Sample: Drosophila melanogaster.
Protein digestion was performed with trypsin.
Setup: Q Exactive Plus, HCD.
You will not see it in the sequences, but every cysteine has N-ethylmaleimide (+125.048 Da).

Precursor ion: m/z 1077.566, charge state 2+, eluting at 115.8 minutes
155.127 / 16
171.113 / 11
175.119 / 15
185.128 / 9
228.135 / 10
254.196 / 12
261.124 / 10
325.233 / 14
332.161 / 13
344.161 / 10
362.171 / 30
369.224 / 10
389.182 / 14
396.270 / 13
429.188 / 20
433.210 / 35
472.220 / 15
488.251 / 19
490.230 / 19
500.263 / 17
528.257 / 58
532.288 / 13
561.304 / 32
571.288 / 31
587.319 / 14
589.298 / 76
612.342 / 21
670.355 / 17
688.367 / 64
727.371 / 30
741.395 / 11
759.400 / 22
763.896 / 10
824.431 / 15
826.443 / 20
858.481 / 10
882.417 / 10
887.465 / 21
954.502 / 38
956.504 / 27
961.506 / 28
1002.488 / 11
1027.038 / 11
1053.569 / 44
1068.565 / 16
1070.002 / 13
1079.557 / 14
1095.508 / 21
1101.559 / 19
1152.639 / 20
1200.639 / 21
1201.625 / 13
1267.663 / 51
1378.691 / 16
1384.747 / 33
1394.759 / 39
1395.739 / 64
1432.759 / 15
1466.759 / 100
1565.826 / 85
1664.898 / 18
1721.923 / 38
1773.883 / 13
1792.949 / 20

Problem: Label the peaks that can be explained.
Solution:
y1: 155.127
y2: 254.196
y3: 325.233
y4: 396.270
y6: 612.342
y7: 727.371
y8: 826.443
y9: 954.502
y10: 1053.569
y11: 1152.639
y12: 1267.663
y14: 1466.759
y15: 1565.826
y16: 1664.898
y17: 1721.923
y18: 1792.949
y20²⁺: 1027.038
b3: 362.171
b4: 433.210
b5: 490.230
b6: 589.298
b7: 688.367
b8: 759.400
b9: 887.465
b10: 1002.488
b11: 1101.559
y13-NH3: 1378.691
y16-NH3²⁺: 824.431
b3-H2O: 344.161
b5-H2O: 472.220
b6-H2O: 571.288
b7-H2O: 670.355
b8-H2O: 741.395
a2: 171.113
a6: 561.304
precursor-H2O²⁺: 1068.565
VQ internal: 228.135
PY internal: 261.124
PYA internal: 332.161
PYAG internal: 389.182
PYAGV internal: 488.251
PYAGVV internal: 587.319

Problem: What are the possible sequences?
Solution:
1. TPYAGVVAQDVVQVDSEAAVK[Label:13C(6)15N(2)], probability 0.99

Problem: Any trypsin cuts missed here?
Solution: No missed sites.

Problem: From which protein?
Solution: Coatomer subunit delta (deltaCOP, Q9W555), residues 497 to 517; it is shared, with other genes numbering 1.

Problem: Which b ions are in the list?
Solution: b3, b4, b5, b6, b7, b8, b9, b10 and b11.